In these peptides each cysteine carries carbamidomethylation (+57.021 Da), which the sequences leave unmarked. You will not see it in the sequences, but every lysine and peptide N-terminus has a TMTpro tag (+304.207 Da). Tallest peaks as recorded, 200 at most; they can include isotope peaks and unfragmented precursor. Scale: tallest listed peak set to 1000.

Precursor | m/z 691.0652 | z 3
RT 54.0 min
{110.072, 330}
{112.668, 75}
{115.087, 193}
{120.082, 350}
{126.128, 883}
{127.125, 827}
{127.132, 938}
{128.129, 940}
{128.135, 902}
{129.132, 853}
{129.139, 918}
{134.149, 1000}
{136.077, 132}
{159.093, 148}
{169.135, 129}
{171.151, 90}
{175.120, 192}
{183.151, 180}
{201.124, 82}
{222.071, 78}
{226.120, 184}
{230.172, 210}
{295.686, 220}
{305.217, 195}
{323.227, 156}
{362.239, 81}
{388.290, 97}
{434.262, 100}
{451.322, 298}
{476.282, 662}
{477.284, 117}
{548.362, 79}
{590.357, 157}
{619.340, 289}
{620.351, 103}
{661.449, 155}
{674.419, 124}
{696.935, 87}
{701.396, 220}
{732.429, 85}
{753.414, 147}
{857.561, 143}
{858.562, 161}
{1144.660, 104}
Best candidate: GNPQVQDGNPVILLFR
Reliability: probable, 90%
Alternatives: none in contention
Modified residues: only the fixed ones
Precursor mass error: +9.2 ppm
Explained intensity: 70%
Organism: Mus musculus
Annotated peaks: 120.082 = immonium F, 126.128 = reporter ion, 127.125 = reporter ion, 127.132 = reporter ion, 128.129 = reporter ion, 128.135 = reporter ion, 129.132 = reporter ion, 129.139 = reporter ion, 134.149 = reporter ion, 175.120 = y(1), 305.217 = cleaved tag, 362.239 = b(1), 476.282 = b(2), 477.284 = b(2) isotope, 548.362 = y(4), 661.449 = y(5), 701.396 = b(4), 857.561 = y(7)

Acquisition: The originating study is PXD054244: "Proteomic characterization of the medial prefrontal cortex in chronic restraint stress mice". The sample was taken from Mus musculus. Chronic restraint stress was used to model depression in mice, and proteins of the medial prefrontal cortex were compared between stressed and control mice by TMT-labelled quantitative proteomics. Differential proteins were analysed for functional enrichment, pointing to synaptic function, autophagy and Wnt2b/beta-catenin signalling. Sample details: material: medial prefrontal cortex. Digestion enzyme: trypsin. Instrument for these spectra: Orbitrap Fusion Lumos.